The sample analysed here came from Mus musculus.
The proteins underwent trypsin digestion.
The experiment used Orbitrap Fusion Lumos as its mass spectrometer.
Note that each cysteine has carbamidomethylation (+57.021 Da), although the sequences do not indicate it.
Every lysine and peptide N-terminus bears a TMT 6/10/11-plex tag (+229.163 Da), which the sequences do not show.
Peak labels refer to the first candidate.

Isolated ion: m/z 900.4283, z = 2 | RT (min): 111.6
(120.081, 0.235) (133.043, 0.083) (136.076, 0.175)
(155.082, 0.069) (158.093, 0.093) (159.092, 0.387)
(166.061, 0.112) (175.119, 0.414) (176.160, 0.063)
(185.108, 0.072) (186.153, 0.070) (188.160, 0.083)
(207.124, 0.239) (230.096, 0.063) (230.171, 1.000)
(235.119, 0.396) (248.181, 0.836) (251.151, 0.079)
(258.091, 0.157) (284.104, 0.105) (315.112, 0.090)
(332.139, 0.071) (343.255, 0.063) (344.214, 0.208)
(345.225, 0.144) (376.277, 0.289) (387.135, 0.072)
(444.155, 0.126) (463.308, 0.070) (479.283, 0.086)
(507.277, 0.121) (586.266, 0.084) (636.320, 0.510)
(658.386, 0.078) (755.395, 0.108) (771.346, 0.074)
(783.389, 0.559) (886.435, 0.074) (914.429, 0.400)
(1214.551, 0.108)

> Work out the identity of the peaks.
344.214 [b1]; 507.277 [b2]; 636.320 [b3]; 783.389 [b4]; 914.429 [b5]; 1214.551 [b7]; 479.283 [a2]; 755.395 [a4]; 886.435 [a5]; 120.081 [imm. F]; 136.076 [imm. Y]; 159.092 [imm. W]; 230.171 [cleaved tag]

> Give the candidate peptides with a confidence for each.
NYEFMWNPHLGY
Est. probability: 99%
Could also be: none close

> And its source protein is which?
Creatine kinase B-type (Ckb, Q04447), residues 268 to 279.

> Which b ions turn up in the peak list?
b1, b2, b3, b4, b5 and b7.

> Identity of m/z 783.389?
The peak at m/z 783.389 belongs to b4, i.e. the first 4 residues (NYEF), charge 1+.